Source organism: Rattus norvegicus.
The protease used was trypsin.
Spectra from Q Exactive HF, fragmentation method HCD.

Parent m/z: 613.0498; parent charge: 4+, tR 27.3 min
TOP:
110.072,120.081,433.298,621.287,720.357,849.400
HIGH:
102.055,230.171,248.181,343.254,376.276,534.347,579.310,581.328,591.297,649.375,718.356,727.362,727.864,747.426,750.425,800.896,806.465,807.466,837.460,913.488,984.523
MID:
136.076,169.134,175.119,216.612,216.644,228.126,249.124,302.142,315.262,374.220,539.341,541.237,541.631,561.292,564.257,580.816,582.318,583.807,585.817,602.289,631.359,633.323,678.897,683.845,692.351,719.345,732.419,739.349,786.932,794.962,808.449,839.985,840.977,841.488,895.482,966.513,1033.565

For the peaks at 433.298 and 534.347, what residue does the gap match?
A residue mass of 101.048, that of threonine (T), matches the observed gap of 101.049.

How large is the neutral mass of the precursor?
2448.170 Da, where the mass equals 4 times (m/z − 1.00728).

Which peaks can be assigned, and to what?
m/z 621.287: b(4)
m/z 120.081: Imm-F
m/z 849.400: b(6)
m/z 433.298: y(2)
m/z 720.357: b(5)
m/z 110.072: Imm-H
m/z 230.171: intact tag
m/z 376.276: y(1)
m/z 534.347: y(3)
m/z 913.488: y(6)
m/z 750.425: y(5)
m/z 102.055: Imm-E
m/z 984.523: y(7)
m/z 727.864: y(12)++ isotope
m/z 727.362: y(12)++
m/z 649.375: y(4)
m/z 800.896: y(13)++
m/z 718.356: y(12)-H2O++
m/z 683.845: y(11)++
m/z 136.076: Imm-Y
m/z 895.482: y(6)-H2O
m/z 633.323: y(10)++
m/z 561.292: y(8)++
m/z 966.513: y(7)-H2O
m/z 631.359: y(4)-H2O

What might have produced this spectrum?
1) (tmt)-SC(cam)SGVEFSTSGHAYTDTGK(tmt) [firm, 99%]